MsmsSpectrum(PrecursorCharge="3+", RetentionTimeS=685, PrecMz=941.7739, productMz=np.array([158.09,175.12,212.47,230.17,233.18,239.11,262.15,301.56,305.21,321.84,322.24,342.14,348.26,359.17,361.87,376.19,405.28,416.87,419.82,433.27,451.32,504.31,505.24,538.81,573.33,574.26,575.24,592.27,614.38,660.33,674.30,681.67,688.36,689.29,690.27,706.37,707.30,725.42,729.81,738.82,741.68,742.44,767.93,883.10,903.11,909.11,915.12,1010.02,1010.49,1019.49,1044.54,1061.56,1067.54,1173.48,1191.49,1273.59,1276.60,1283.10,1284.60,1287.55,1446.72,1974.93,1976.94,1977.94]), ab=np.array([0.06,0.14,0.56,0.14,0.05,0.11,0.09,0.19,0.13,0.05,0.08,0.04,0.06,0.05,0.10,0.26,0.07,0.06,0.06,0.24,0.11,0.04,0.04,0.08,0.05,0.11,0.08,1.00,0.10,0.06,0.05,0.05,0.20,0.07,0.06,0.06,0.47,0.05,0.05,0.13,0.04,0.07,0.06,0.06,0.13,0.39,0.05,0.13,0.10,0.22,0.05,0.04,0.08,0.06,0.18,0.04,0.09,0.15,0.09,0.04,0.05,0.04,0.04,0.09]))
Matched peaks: {"592.27": "y5+", "707.30": "y6+", "909.11": "p-H3PO4+++", "376.19": "y3+", "433.27": "b1+", "1019.49": "y15++", "688.36": "b4-H3PO4+", "1191.49": "y11+", "175.12": "y1+", "738.82": "y13++", "305.21": "whole tag", "1010.02": "b13-H3PO4++", "574.26": "y5-H2O+", "1010.49": "y15-H2O++", "262.15": "y2+", "1067.54": "b14-H3PO4++", "575.24": "y5-NH3+", "689.29": "y6-H2O+", "405.28": "a1+", "158.09": "y1-NH3+", "690.27": "y6-NH3+", "767.93": "b8-H3PO4++", "1173.48": "y11-H2O+", "573.33": "b3-H3PO4+", "674.30": "y12++", "359.17": "y3-NH3+", "729.81": "y13-H2O++", "504.31": "b2+", "505.24": "y4+"}
Peptide call: [+304.2071]-QAS[+79.9663]DK[+304.2071]EERPSQGDDSENSR
Posterior probability: 0.99
Mods: a TMTpro tag on the N-terminus, phosphorylation on S3 and a TMTpro tag on K5
Precursor mass error: +1.2 ppm
Share of listed intensity explained: 60%
Source protein: Afadin (Afdn, Q9QZQ1)
Residues the ladder does not order: S3-D4, K5-E6, P9-D13

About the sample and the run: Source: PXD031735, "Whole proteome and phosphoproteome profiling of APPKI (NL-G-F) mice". organism=Mus musculus. Conditions of this sample: material: brain. Digestion of the proteins employed trypsin. These are HCD spectra acquired on Q Exactive HF.